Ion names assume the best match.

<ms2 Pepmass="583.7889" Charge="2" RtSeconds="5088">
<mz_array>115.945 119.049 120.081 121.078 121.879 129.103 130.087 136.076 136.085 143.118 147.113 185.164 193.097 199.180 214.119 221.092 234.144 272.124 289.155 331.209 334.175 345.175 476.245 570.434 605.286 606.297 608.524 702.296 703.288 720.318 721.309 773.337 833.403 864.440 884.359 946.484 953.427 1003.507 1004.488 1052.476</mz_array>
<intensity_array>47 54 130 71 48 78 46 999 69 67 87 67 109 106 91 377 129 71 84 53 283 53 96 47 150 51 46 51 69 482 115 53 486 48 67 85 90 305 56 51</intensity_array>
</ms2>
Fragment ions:
- y1 +K, 147.113
- y2 +S, 234.144
- y4 +NQ, 476.245
- y5 +E, 605.286
- y6 +D, 720.318
- y7 +L, 833.403
- y8 +L, 946.484
- y9 +G, 1003.507
- b2 +YG, 221.092
- b3 +L, 334.175
- y1-18, 129.103
- y1-17, 130.087
- y3-17, 345.175
- y6-18, 702.296
- y6-17, 703.288
- a2, 193.097
- imm(Y), 136.076
ID: YGLLDENQSK - confident
Modifications: none
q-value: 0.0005
Precursor neutral mass: 1165.563 Da

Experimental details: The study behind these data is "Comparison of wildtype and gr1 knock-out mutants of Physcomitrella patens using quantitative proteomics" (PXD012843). The sample under study is from Physcomitrium patens. The sample: material: protonema; treatment: high light; time: 1 h; mixed genotypes: wild type background (plastid roGFP2 sensor line) and gr1 knockout. Proteins were cut into peptides with trypsin. The fragmentation method was HCD, and the measurements were made on Q Exactive.